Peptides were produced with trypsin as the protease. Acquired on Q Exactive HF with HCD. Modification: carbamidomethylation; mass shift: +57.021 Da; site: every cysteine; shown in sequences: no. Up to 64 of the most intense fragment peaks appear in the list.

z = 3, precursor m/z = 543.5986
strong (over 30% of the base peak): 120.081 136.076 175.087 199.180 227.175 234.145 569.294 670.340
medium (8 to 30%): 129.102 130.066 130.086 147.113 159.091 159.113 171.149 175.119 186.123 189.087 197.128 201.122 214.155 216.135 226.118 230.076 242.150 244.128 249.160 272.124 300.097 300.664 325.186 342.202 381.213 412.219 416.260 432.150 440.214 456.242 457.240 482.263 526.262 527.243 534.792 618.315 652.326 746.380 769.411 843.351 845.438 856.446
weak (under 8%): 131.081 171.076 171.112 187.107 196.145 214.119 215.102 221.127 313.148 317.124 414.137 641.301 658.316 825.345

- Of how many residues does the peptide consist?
  It has 14 residues.

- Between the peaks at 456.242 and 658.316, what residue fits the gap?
  The match is tryptophan (W) with oxidation: gap 202.074, residue mass 202.074.

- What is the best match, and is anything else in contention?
  LLDNW[Oxidation]DSVTSTFSK, probability 90%

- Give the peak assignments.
  120.08 [imm(F)], 129.10 [y1-H2O], 130.09 [y1-NH3], 147.11 [y1], 159.09 [imm(W)], 159.11 [int. SV-CO], 171.08 [int. TS-H2O], 187.11 [int. SV], 189.09 [int. TS], 199.18 [a2], 201.12 [int. VT], 216.14 [y2-H2O], 227.18 [b2], 230.08 [int. DN], 234.15 [y2], 317.12 [int. NW[Oxidation]], 342.20 [b3], 381.21 [y3], 432.15 [int. DNW[Oxidation]], 456.24 [b4], 482.26 [y4], 569.29 [y5], 641.30 [b5-NH3], 652.33 [y6-H2O], 658.32 [b5], 670.34 [y6], 769.41 [y7], 843.35 [b7-NH3], 856.45 [y8]

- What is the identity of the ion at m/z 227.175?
  Peak at m/z 227.175, assigned b2: the first 2 residues (LL), charge 1+.